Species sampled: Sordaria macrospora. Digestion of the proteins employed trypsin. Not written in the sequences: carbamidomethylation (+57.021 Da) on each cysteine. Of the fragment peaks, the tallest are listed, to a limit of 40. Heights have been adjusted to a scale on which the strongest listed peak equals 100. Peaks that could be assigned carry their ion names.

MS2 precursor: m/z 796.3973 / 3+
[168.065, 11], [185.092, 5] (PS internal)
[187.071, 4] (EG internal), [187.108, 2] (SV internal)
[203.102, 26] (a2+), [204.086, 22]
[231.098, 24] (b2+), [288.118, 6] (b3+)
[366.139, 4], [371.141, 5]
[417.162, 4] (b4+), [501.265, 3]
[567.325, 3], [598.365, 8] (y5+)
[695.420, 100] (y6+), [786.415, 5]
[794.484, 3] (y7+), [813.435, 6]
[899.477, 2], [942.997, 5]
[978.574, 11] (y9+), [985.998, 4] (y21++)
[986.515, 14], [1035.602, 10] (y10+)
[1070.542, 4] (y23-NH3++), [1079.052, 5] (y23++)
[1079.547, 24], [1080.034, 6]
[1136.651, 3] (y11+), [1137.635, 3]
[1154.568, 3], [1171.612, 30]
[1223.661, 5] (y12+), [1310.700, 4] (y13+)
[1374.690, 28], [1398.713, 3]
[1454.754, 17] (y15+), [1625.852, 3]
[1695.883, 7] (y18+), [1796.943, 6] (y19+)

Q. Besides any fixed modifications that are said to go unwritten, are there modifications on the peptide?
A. No, none to report.

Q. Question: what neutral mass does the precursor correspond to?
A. 2386.170 Da, where the mass equals 3 times (m/z − 1.00728).

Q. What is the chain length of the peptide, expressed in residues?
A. The peptide has 25 residues.

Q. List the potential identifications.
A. TEGESSTAGLGSSSTGPSVPPTRPK
Confidence: 99%

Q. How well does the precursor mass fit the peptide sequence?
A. +3.7 ppm, based on a calculated m/z of 796.3943.